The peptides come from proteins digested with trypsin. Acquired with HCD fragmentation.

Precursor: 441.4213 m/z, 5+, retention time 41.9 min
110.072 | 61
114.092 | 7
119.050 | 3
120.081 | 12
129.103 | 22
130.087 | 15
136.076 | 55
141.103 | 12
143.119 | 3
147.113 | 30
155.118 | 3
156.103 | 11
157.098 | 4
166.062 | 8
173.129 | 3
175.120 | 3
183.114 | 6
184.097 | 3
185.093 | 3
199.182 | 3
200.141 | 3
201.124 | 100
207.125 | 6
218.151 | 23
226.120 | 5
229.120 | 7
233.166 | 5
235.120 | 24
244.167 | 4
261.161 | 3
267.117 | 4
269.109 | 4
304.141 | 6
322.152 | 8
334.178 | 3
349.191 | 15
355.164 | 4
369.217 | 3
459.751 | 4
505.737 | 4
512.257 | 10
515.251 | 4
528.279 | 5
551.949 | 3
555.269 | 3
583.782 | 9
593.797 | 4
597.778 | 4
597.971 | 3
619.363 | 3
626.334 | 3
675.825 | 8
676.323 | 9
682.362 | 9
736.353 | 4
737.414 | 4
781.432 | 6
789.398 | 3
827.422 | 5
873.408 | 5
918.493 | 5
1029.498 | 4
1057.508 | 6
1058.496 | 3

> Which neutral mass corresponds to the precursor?
That works out to 2202.070 Da: (m/z − 1.00728) × 5.

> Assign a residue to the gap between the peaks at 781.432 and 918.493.
Gap: 137.061 | Match: histidine (H) | Residue mass: 137.059

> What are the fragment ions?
{"imm(H)": 110.072, "y1-H2O": 129.103, "y1-NH3": 130.087, "imm(Y)": 136.076, "y1": 147.113, "VG internal": 157.098, "SP internal": 185.093, "y2-H2O": 200.141, "a2": 201.124, "PH-CO internal": 207.125, "y2": 218.151, "PQ internal": 226.120, "b2": 229.120, "PH internal": 235.120, "MH internal": 269.109, "SPH-H2O internal": 304.141, "SPH internal": 322.152, "GLY internal": 334.178, "y3": 349.191, "PQE internal": 355.164, "y8²⁺": 459.751, "y4": 512.257, "y9²⁺": 528.279, "y14³⁺": 551.949, "y10²⁺": 593.797, "y6": 682.362, "PQELMH internal": 736.353, "y7": 781.432, "y14²⁺": 827.422, "y8": 918.493}

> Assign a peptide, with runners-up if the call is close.
DISPHPQELMHHVGLYMAK
Conf.: 99%

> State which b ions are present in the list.
b2.

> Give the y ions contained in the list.
y1, y2, y3, y4, y6, y7, y8, y9, y10 and y14.

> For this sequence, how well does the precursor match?
The calculated m/z is 441.4216, so the error is -0.6 ppm.